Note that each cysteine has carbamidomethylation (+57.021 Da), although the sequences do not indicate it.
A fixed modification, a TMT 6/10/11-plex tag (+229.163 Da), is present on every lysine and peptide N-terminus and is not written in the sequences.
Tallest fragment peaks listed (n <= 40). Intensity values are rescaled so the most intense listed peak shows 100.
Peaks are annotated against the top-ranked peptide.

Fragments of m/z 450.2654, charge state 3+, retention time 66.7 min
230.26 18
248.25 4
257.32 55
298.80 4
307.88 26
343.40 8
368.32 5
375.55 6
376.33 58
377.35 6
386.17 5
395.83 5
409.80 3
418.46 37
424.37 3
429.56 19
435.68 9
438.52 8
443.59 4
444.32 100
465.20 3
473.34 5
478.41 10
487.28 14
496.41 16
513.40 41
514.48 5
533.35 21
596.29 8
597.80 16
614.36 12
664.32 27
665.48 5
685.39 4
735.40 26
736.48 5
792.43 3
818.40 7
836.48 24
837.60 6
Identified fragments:
  257.32 y2^2
  307.88 y3^2
  343.40 y4^2
  376.33 y1
  377.35 y1 isotope
  386.17 b2
  409.80 b6-H2O^2
  418.46 b6^2
  444.32 precursor-H2O^3
  473.34 y6-H2O^2
  478.41 b7-H2O^2
  487.28 b7^2
  496.41 y2-NH3
  513.40 y2
  514.48 y2 isotope
  533.35 b3
  614.36 y3
  664.32 b4
  665.48 b4 isotope
  685.39 y4
  735.40 b5
  736.48 b5 isotope
  836.48 b6
  837.60 b6 isotope
Candidate: GVFMATHK
Est. probability: 99%
PTMs: only the fixed ones | Formula: C56[13C]8H103N13[15N]2O14S | Theoretical neutral mass: 1347.7739 Da | Precursor mass error: +0.4 ppm | Matched intensity: 81% | Bond coverage: 6 of 7 | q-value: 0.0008 | Protein match: 40S ribosomal protein S27a (PAPYR_4558, A0ABQ8UM12) | Position in protein: 73-80 | Cleavage: one end was not made by the enzyme | Order not fixed by the main ion series: G1-V2

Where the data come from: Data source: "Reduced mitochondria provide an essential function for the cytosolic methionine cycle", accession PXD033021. The sample was prepared from Paratrimastix pyriformis. Sample conditions: material: cells; tmt channels: differential centrifugation subcellular fractions (LOPIT). Digested with trypsin. Peptides were fragmented with CID and the spectra were recorded on Orbitrap Fusion. Fragment masses are of low resolution, good to about 0.5 m/z.